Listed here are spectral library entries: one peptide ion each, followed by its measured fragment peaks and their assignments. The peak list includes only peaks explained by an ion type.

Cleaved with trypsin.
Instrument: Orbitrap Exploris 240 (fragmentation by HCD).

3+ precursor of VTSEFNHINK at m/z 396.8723
102.055: 31 immonium E
110.071: 39 immonium H
120.081: 50 immonium F
129.102: 100 y1-H2O
130.086: 36 y1-NH3
147.113: 66 y1
173.129: 79 a2
183.113: 12 b2-H2O
201.124: 40 b2
261.156: 41 y2
374.240: 16 y3
386.709: 15 y6 2+
442.225: 13 y7-H2O 2+
494.747: 43 y8 2+
511.299: 19 y4
545.270: 17 y9 2+
625.341: 23 y5
772.410: 55 y6
901.451: 31 y7
Confidence in the match: firm, 99%

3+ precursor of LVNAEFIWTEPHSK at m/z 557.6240
102.055: 48 immonium E
110.071: 29 immonium H
120.081: 79 immonium F
129.102: 48 y1-H2O
147.113: 23 y1
158.093: 18 internal-NA-CO
159.092: 56 immonium W
185.165: 100 a2
186.087: 39 internal-NA
213.160: 30 b2
235.120: 13 internal-PH
315.130: 24 internal-NAE
327.204: 10 b3
434.204: 14 y7-NH3 2+
462.199: 18 internal-NAEF
468.257: 66 y4
579.289: 10 y5-H2O
597.300: 12 y5
674.350: 9 b6
698.348: 48 y6
866.419: 13 y7-H2O
884.426: 79 y7
997.517: 24 y8
1144.584: 19 y9
Confidence in the match: firm, 99%

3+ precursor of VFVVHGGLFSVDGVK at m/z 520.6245
110.071: 33 immonium H
120.081: 100 immonium F
129.102: 15 y1-H2O
130.086: 8 y1-NH3
147.113: 20 y1
219.150: 47 a2
247.144: 23 b2
303.204: 13 y3
418.231: 9 y4
558.296: 52 y11 2+
604.332: 14 y6
657.366: 11 y13 2+
730.900: 21 y14 2+
978.527: 31 y10
1115.583: 10 y11
Confidence in the match: firm, 99%